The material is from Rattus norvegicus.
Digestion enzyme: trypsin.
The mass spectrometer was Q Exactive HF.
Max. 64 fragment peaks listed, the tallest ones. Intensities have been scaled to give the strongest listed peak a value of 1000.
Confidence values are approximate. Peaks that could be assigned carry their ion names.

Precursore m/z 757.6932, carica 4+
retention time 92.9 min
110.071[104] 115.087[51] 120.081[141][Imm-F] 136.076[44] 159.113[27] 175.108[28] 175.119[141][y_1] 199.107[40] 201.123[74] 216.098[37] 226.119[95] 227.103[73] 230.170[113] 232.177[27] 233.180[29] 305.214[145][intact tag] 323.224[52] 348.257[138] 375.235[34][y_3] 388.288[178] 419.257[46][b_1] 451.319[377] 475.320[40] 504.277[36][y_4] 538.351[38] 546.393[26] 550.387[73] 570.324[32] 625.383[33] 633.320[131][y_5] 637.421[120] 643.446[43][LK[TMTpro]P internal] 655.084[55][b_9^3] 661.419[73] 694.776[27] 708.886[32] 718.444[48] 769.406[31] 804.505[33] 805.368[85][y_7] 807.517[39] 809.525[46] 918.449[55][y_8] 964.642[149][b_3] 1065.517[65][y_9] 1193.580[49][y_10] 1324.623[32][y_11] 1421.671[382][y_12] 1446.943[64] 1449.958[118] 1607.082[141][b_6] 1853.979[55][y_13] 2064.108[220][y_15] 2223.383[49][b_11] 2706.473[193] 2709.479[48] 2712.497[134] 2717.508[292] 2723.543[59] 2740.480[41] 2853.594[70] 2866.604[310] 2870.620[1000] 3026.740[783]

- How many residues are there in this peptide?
  Residue count: 18.

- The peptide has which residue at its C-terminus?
  Arginine (R)

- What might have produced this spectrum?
  - [TMTpro]-NLK[TMTpro]PIK[TMTpro]PMQFLGDEETVR	0.99

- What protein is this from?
  Phosphoglycerate mutase 1 (Pgam1, P25113), residues 223 to 240.

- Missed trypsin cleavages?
  No missed sites.